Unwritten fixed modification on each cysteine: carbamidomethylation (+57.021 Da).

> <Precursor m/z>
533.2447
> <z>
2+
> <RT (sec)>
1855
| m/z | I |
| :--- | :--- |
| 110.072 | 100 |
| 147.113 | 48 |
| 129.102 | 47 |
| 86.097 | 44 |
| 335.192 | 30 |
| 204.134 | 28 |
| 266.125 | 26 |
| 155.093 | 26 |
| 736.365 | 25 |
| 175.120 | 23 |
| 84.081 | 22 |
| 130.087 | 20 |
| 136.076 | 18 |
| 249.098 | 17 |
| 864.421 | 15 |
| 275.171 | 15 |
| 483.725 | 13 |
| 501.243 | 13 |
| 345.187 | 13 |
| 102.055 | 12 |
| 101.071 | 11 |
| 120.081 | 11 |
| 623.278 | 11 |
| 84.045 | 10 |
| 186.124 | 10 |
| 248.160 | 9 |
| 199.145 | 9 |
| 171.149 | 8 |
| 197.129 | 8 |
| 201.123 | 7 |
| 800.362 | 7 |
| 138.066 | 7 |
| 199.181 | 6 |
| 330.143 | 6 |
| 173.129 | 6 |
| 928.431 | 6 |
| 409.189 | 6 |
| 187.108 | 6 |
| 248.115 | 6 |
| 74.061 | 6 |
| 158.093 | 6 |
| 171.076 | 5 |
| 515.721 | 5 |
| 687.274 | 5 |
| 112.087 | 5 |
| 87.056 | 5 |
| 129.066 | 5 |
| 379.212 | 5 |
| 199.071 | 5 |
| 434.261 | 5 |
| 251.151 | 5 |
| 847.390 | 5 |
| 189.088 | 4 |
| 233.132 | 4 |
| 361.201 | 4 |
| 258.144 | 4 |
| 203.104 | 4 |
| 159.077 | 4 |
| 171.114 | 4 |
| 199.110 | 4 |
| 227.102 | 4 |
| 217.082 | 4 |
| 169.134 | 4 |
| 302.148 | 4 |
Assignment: HQIYDSM(ox)R
P(correct): 0.99
Other candidates: nothing close
Precursor error: +3.7 ppm
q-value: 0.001
From protein: Probable acyl-coenzyme A oxidase acox-1.5 (acox-1.5, P34355)
Protein's organism: Caenorhabditis elegans
Stretches of unproven order: Y4-D5, S6-M7
Ion assignments: 84.045 (Q-NH3 immonium), 86.097 (L/I immonium), 101.071 (Q immonium), 110.072 (H immonium), 112.087 (R-NH3 immonium), 136.076 (Y immonium), 158.093 (y1-NH3), 175.120 (y1), 248.115 (b2-H2O), 249.098 (b2-NH3), 266.125 (b2), 345.187 (y3-CH4SO), 361.201 (b3-H2O), 379.212 (b3), 409.189 (y3), 501.243 (parent-CH4SO++), 623.278 (y5-CH4SO), 687.274 (y5), 736.365 (y6-CH4SO), 800.362 (y6), 864.421 (y7-CH4SO), 928.431 (y7)

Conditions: Species listed for the study: Caenorhabditis elegans and Homo sapiens. Peptides were generated by digestion with trypsin. The peptide ions were fragmented by HCD; the mass spectrometer was Q Exactive HF.